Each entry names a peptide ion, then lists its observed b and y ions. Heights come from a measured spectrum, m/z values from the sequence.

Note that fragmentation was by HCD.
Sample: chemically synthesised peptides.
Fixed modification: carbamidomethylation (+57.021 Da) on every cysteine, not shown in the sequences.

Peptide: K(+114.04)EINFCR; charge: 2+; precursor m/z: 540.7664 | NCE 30
{175.119, 15%} = y1
{335.150, 12%} = y2
{372.188, 17%} = b2
{482.218, 20%} = y3
{485.272, 15%} = b3
{596.261, 52%} = y4
{599.315, 2%} = b4
{709.345, 100%} = y5
{746.383, 2%} = b5
{838.388, 51%} = y6

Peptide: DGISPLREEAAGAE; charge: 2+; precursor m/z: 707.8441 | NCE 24
{148.060, 93%} = y1
{173.056, 3%} = b2
{219.098, 54%} = y2
{276.119, 54%} = y3
{286.140, 42%} = b3
{347.156, 39%} = y4
{373.172, 43%} = b4
{418.193, 14%} = y5
{470.225, 3%} = b5
{499.251, 7%} = b9++
{521.762, 18%} = y10++
{534.770, 22%} = b10++
{547.236, 2%} = y6
{565.278, 28%} = y11++
{570.288, 22%} = b11++
{583.309, 6%} = b6
{598.799, 100%} = b12++
{621.820, 2%} = y12++
{634.318, 53%} = b13++
{650.331, 2%} = y13++
{676.278, 3%} = y7
{739.410, 5%} = b7
{832.380, 6%} = y8
{868.452, 5%} = b8
{945.464, 2%} = y9
{997.495, 21%} = b9
{1042.516, 54%} = y10
{1068.532, 37%} = b10
{1129.548, 46%} = y11
{1139.569, 66%} = b11
{1196.591, 33%} = b12
{1267.628, 17%} = b13

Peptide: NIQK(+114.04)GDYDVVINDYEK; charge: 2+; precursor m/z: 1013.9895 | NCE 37
{147.113, 28%} = y1
{228.134, 49%} = b2
{276.155, 27%} = y2
{356.193, 29%} = b3
{439.219, 57%} = y3
{554.246, 46%} = y4
{598.331, 3%} = b4
{668.289, 100%} = y5
{781.373, 90%} = y6
{880.441, 53%} = y7
{979.509, 25%} = y8
{1048.469, 4%} = b8
{1094.536, 19%} = y9
{1257.600, 18%} = y10
{1372.627, 6%} = y11
{1429.648, 28%} = y12
{1671.786, 5%} = y13

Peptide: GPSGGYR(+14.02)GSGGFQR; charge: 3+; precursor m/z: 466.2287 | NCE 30
{155.081, 8%} = b2
{175.119, 3%} = y1
{242.114, 2%} = b3
{521.265, 3%} = y9++
{549.776, 9%} = y10++
{564.289, 2%} = y5
{578.286, 37%} = y11++
{621.802, 100%} = y12++
{651.321, 1%} = y6
{708.342, 4%} = y7

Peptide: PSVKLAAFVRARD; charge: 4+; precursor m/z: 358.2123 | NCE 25
{134.045, 2%} = y1
{185.092, 6%} = b2
{263.173, 6%} = b5++
{284.160, 5%} = b3
{298.692, 2%} = b6++
{308.680, 2%} = y5++
{340.198, 3%} = y9+++
{361.183, 2%} = y3
{382.214, 12%} = y6++
{382.896, 10%} = y10+++
{412.255, 6%} = b4
{415.919, 5%} = y11+++
{417.733, 44%} = y7++
{444.930, 54%} = y12+++
{453.251, 100%} = y8++
{509.793, 47%} = y9++
{573.841, 35%} = y10++
{623.375, 2%} = y11++

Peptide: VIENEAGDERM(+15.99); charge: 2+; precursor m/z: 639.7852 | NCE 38
{166.053, 14%} = y1
{213.160, 100%} = b2
{312.126, 1%} = y5++
{322.154, 18%} = y2
{342.202, 14%} = b3
{451.197, 92%} = y3
{456.245, 5%} = b4
{566.224, 13%} = y4
{585.288, 6%} = b5
{623.245, 83%} = y5
{694.282, 81%} = y6
{823.325, 24%} = y7
{937.368, 37%} = y8
{1066.411, 48%} = y9
{1179.495, 2%} = y10